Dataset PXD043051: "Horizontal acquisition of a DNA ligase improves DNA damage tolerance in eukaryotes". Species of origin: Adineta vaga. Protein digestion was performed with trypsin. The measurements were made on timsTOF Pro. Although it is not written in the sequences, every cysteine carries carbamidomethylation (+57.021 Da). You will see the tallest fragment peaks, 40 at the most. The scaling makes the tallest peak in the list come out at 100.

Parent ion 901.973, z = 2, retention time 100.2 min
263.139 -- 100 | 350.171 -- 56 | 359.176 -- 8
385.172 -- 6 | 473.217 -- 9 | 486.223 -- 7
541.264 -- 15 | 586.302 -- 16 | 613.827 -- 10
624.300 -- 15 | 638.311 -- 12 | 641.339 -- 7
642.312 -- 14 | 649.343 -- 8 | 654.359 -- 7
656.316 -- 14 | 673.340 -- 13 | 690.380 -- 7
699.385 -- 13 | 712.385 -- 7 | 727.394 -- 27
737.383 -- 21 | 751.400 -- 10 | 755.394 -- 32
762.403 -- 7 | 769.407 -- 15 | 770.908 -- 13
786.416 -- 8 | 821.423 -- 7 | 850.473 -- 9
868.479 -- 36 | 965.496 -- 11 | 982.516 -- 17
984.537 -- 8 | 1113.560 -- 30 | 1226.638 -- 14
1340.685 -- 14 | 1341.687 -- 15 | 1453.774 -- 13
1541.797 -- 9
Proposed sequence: VGPSEATLLNMLNISPF (confident, 99%)
Molecular formula: C81H131N19O25S; Cleavages seen: 10 of 16; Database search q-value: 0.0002; Measured neutral mass: 1801.931 Da
Peaks accounted for:
ion	m/z
y2	263.139
y3	350.171
b9	868.479
b8	755.394
b11	1113.560
a8	727.394
b8-H2O	737.383
b10	982.516
b13 13C	1341.687
b7-H2O	624.300
b6	541.264
b12	1226.638
b7	642.312
b13	1340.685
b14	1453.774
b10-NH3	965.496
internal-NMLN	473.217
b9-H2O	850.473
internal-LNM	359.176
y7	821.423
internal-PSEAT	486.223
y6	690.380
internal-PSEA	385.172